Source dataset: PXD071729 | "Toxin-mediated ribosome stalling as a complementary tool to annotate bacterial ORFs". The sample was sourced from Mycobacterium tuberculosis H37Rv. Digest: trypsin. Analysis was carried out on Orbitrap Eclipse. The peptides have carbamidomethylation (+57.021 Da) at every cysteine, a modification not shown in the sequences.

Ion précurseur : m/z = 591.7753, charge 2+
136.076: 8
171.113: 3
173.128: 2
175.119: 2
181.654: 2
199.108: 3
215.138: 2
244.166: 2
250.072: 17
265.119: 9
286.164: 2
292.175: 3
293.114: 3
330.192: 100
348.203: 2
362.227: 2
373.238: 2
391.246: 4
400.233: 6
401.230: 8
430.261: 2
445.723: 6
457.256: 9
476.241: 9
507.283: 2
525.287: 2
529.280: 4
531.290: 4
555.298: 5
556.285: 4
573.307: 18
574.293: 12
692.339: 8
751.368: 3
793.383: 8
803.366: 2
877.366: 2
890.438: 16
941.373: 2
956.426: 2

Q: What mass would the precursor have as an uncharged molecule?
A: The calculation (m/z − 1.00728) × 2 returns 1181.536 Da.

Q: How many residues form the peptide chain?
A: Number of residues: 9.

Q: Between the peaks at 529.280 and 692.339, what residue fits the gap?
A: Observed difference: 163.059. Matching residue: tyrosine (Y). Residue mass: 163.063.

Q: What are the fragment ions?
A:
175.12: y1+ +R
400.23: y3+ +PQ
529.28: y4+ +E
692.34: y5+ +Y
793.38: y6+ +T
890.44: y7+ +P
445.72: y7++
293.11: b2+ +YE
265.12: a2+
136.08: imm Y

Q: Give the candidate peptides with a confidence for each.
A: YEPTYEPQR, 99%

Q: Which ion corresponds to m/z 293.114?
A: The annotation at m/z 293.114 is b2+, which stands for the first 2 residues (YE), charge 1+.

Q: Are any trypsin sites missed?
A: No missed sites.

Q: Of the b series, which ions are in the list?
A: b2.